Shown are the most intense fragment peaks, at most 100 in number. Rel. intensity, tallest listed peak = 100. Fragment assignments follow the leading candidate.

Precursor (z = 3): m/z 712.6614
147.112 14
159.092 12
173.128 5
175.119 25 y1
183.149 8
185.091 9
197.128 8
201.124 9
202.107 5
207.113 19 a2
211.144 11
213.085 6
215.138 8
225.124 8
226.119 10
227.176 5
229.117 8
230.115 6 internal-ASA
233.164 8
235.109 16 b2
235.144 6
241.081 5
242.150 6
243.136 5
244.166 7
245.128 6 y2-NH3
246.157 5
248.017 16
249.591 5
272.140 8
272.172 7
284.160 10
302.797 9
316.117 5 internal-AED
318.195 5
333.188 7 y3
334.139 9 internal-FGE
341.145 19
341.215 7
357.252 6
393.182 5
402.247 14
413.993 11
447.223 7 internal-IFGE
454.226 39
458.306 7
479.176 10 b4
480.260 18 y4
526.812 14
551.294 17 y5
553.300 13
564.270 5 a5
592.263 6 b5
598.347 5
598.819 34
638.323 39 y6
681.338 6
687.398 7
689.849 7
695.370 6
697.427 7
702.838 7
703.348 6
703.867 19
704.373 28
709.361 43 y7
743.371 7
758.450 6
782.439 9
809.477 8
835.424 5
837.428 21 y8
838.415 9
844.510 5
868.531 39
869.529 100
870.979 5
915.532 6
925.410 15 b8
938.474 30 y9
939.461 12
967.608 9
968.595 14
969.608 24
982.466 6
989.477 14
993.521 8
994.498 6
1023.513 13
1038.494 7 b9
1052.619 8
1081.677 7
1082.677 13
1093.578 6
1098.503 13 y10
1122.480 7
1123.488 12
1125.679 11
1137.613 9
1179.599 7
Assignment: YAEDIFGEIC[Carbamidomethyl]TQASAFASR
Confidence: very strong, 99%
Close rivals: none found
Calculated monoisotopic mass: 2134.9630 Da; Share of listed intensity explained: 27%; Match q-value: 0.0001; Taxon: Mus musculus; Measured neutral mass: 2134.962 Da

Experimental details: Source organism: Mus musculus. The sample: strain: C57BL/6; material: jejunum enterocytes. enzyme=trypsin. Method used for fragmentation: HCD.